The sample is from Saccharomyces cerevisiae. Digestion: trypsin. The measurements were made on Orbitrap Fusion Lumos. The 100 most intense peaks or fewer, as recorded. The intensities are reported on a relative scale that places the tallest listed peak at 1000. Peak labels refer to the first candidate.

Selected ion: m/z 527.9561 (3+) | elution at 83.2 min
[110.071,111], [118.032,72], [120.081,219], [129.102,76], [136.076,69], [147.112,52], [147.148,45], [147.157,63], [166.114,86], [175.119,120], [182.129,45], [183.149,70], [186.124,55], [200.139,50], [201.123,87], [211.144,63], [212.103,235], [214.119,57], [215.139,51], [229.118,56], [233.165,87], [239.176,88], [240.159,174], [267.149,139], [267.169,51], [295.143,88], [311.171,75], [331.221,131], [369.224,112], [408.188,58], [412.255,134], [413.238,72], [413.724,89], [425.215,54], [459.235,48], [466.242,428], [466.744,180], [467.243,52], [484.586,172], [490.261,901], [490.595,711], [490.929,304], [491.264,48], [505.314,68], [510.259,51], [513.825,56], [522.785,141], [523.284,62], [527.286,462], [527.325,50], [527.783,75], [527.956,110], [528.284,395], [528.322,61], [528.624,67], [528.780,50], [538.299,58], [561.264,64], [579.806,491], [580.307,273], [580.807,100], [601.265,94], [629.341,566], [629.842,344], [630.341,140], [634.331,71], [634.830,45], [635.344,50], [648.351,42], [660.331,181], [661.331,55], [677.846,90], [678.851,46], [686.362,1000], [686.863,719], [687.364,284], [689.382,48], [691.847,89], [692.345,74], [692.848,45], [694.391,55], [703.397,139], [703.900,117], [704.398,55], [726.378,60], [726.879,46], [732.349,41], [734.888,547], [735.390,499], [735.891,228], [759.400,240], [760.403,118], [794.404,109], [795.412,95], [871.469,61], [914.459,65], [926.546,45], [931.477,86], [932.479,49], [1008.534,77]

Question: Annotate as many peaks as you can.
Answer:
| m/z | ion |
|---|---|
| 166.114 | y2^2 |
| 175.119 | y1 |
| 183.149 | a2 |
| 186.124 | internal NV-28 |
| 201.123 | internal LS |
| 211.144 | b2 |
| 212.103 | internal PN |
| 214.119 | internal NV |
| 311.171 | internal PNV |
| 331.221 | y2 |
| 425.215 | internal PNVN |
| 466.242 | y8^2 |
| 466.744 | y8^2 M+1 |
| 467.243 | y8^2 M+2 |
| 490.261 | y13^3 |
| 490.595 | y13^3 M+1 |
| 490.929 | y13^3 M+2 |
| 491.264 | y13^3 M+3 |
| 522.785 | y9^2 |
| 523.284 | y9^2 M+1 |
| 527.956 | precursor^3 |
| 538.299 | b5 |
| 579.806 | y10^2 |
| 580.307 | y10^2 M+1 |
| 580.807 | y10^2 M+2 |
| 601.265 | internal PGMLSD |
| 629.341 | y11^2 |
| 629.842 | y11^2 M+1 |
| 630.341 | y11^2 M+2 |
| 677.846 | y12-17^2 |
| 686.362 | y12^2 |
| 686.863 | y12^2 M+1 |
| 687.364 | y12^2 M+2 |
| 726.378 | y13-17^2 |
| 726.879 | y13-17^2 M+1 |
| 734.888 | y13^2 |
| 735.390 | y13^2 M+1 |
| 735.891 | y13^2 M+2 |
| 759.400 | y6-18 |
| 760.403 | y6-18 M+1 |
| 914.459 | y8-17 |
| 931.477 | y8 |
| 932.479 | y8 M+1 |

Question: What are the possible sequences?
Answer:
* IPNVNIPGMLSDRR (prob. 0.99)